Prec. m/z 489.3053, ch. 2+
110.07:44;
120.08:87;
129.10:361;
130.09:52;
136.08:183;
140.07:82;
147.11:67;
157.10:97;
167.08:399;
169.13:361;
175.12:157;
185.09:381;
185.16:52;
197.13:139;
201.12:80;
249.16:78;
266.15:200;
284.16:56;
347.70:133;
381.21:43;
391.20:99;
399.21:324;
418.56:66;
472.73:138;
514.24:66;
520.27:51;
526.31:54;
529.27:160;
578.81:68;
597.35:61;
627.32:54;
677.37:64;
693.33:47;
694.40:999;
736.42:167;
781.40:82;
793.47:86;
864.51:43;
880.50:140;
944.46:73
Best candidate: LKDLTFLK
Certainty: very likely
Elemental formula: C47H80N10O12; Theoretical neutral mass: 976.5957 Da; Precursor error: +0.3 ppm; Matched intensity: 13%; Protein: Predicted gene, 58354 (Gm58354, A0AAQ4VMW9); Position in protein: 11-18; Protein's organism: Mus musculus; Observed mass: 976.596 Da; Order taken from the database: D3-L7
Peak assignments: 147.11: y1, 736.42: y6, 864.51: y7, 129.10: y1-H2O, 130.09: y1-NH3, 120.08: immonium F

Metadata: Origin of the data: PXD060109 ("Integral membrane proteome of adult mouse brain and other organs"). The biological material was derived from Mus musculus. Conditions of this sample: genotype: wild type; material: skeletal muscle; extract: integral membrane fraction (carbonate-extracted); time: adult. For digestion, trypsin was used.